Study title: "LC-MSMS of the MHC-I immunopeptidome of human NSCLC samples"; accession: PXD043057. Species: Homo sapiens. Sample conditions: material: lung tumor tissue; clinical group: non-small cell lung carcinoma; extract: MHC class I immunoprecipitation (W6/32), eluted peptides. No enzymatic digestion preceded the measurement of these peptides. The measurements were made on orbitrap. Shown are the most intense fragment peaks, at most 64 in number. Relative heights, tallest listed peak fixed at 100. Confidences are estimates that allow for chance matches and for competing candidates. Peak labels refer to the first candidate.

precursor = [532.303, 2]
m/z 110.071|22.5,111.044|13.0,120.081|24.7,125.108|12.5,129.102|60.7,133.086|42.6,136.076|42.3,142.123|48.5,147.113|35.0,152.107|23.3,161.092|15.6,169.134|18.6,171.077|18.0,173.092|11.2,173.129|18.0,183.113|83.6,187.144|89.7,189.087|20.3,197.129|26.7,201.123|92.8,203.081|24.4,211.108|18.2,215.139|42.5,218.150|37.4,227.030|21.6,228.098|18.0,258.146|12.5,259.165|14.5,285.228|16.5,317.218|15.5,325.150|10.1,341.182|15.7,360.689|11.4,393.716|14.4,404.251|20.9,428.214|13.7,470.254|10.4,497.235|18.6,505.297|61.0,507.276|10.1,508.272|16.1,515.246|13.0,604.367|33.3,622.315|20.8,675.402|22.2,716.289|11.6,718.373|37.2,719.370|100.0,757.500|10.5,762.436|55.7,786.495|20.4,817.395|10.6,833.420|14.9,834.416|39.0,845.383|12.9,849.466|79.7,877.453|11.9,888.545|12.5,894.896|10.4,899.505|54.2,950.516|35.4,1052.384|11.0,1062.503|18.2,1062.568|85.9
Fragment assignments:
147.113: y1 +K
218.150: y2 +A
317.218: y3 +V
404.251: y4 +S
505.297: y5 +T
604.367: y6 +V
675.402: y7 +A
762.436: y8 +S
849.466: y9 +S
950.516: y10 +T
215.139: b2 +LT
129.102: y1-H2O
201.123: y2-NH3
197.129: b2-H2O
187.144: a2
258.146: internal SAV
Candidates: {"LTSSAVTSVAK": "99%"}
Chemical formula: C45H82N12O17 | Calculated monoisotopic mass: 1062.5921 Da | Share of listed intensity explained: 39% | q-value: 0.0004 | Protein match: Interferon alpha-inducible protein 27, mitochondrial (IFI27, P40305) | Position in protein: 6-16 | Organism: Homo sapiens | Precursor neutral mass: 1062.591 Da